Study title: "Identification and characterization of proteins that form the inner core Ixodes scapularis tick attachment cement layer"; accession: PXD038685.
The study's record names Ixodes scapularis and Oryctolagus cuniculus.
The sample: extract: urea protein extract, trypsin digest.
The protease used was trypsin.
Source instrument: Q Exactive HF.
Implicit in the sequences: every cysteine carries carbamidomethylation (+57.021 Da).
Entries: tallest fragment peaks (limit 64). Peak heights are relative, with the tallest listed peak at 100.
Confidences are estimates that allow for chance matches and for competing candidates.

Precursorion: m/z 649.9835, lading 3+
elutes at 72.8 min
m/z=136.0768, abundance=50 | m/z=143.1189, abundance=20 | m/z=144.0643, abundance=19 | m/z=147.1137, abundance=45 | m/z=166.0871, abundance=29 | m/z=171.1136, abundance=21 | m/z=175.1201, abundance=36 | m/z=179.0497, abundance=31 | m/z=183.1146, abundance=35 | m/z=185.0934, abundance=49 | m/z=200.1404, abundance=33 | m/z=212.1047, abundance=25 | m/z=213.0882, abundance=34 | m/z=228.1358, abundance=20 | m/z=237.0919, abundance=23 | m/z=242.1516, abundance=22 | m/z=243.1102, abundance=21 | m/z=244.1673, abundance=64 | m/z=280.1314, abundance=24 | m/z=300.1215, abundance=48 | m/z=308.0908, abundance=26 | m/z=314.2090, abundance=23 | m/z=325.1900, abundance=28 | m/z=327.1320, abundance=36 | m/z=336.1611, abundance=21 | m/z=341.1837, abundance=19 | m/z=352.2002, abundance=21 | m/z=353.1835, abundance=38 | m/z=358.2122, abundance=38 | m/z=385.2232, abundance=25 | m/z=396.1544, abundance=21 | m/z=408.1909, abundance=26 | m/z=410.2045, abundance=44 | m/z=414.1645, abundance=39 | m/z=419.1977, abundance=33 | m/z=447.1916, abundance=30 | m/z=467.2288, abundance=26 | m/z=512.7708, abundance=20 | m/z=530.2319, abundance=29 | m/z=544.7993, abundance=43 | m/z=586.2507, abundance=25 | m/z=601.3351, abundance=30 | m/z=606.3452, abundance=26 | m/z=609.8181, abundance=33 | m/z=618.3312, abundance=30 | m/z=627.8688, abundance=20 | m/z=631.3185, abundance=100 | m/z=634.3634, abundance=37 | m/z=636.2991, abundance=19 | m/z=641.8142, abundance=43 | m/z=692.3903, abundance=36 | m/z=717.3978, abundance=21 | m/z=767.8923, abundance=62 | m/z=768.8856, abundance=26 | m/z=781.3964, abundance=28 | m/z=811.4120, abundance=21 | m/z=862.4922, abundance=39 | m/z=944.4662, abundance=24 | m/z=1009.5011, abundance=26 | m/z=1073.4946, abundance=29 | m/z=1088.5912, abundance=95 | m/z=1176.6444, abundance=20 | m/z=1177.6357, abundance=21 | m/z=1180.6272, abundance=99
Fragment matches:
147.1137 y1
185.0934 a2
213.0882 b2
228.1358 int GLG
300.1215 int PSD
327.1320 b3
352.2002 int HIT
385.2232 y3
396.1544 b4-H2O
414.1645 b4
447.1916 int PSDF
544.7993 y10++
609.8181 y11-NH3++
618.3312 y11++
692.3903 y6
767.8923 y14++
811.4120 y15++
862.4922 y8
1088.5912 y10
Shortlist: {"DPNSPSDFPEGLGHITHK": "high, 99%"}
Formula: C85H126N24O29; Theoretical neutral mass: 1946.9123 Da; Bonds covered: 9 of 17; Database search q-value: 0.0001; Precursor neutral mass: 1946.929 Da; Residues whose order the peaks leave open: D1-P2, P5-D7, P9-E10, G11-L12, G13-I15, T16-H17